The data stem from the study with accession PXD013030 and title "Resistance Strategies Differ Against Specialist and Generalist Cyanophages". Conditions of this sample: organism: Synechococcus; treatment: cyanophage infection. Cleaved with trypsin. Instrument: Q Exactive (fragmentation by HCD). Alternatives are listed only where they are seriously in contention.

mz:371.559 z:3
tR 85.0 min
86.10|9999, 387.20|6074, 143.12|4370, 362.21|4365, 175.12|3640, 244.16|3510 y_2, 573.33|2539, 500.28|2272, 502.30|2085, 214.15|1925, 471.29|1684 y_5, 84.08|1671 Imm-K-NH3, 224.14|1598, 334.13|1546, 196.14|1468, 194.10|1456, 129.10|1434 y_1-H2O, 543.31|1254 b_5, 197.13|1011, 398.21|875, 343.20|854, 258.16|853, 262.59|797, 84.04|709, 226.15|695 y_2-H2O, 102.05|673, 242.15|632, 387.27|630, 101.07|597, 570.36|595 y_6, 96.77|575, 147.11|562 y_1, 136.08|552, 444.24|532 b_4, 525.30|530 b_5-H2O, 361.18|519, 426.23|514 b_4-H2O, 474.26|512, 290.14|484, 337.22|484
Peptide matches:
1. KVDTVVGAVPK [probable, 90%]
Chemical formula: C50H89N13O15
Calculated monoisotopic mass: 1111.6601 Da
Intensity explained: 19%
Cleavages seen: 5 of 10
Order not shown by the fragments: K1-T4, G7-V9